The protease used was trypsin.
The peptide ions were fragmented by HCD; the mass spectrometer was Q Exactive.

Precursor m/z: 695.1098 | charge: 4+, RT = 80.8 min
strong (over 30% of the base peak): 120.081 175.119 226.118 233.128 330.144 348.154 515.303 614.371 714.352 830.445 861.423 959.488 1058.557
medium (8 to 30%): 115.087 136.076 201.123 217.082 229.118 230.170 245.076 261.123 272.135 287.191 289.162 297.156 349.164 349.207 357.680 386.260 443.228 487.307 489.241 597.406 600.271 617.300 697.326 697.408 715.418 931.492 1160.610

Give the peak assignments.
175.119 y1+ +R, 289.162 y2+ +N, 489.241 y4+ +AE, 617.300 y5+ +Q, 714.352 y6+ +P, 357.680 y6++, 861.423 y7+ +F, 1160.610 y10+ +SIV, 287.191 b1+ +[+229.1629]-G, 386.260 b2+ +V, 515.303 b3+ +E, 614.371 b4+ +V, 715.418 b5+ +T, 830.445 b6+ +D, 959.488 b7+ +E, 1058.557 b8+ +V, 272.135 y2-NH3+, 600.271 y5-NH3+, 697.326 y6-NH3+, 349.164 y6-NH3++, 697.408 b5-H2O+, 487.307 a3+, 931.492 a7+, 201.123 int VT, 217.082 int TD, 226.118 int PQ, 229.118 int VE, 233.128 int PY-CO, 245.076 int DE, 261.123 int PY, 297.156 int PQA, 330.144 int PYS-H2O, 348.154 int PYS, 120.081 imm. F, 136.076 imm. Y, 230.170 whole tag

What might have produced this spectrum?
* [+229.1629]-GVEVTDEVVEAPYSIVFPQAENR - firm

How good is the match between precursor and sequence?
The error is -0.8 ppm, given a calculated m/z of 695.1103.

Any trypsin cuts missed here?
No site was missed.

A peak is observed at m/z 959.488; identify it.
The peak at m/z 959.488 is assigned to b7+, which represents the first 7 residues (GVEVTDE), charge 1+.